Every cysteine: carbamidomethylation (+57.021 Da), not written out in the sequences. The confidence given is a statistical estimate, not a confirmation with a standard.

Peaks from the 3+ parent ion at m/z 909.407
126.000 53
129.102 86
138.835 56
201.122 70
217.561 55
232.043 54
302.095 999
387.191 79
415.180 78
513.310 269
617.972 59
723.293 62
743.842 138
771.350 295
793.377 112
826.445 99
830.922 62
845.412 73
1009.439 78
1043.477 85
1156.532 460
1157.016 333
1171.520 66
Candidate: ADDIPEGFHCLGHYCQPTDQPLR, 60%
Observed mass: 2725.199 Da
Fragment matches:
302.095,b3+
415.180,b4+
513.310,y4+
826.445,y7+
1043.477,y17++
1156.532,y19++

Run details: Sampled organism(s): Arabidopsis thaliana. Sample conditions: strain: Columbia-0; genotype: wild type. Proteolysis: trypsin. Fragmentation by HCD; spectra measured on Q Exactive HF.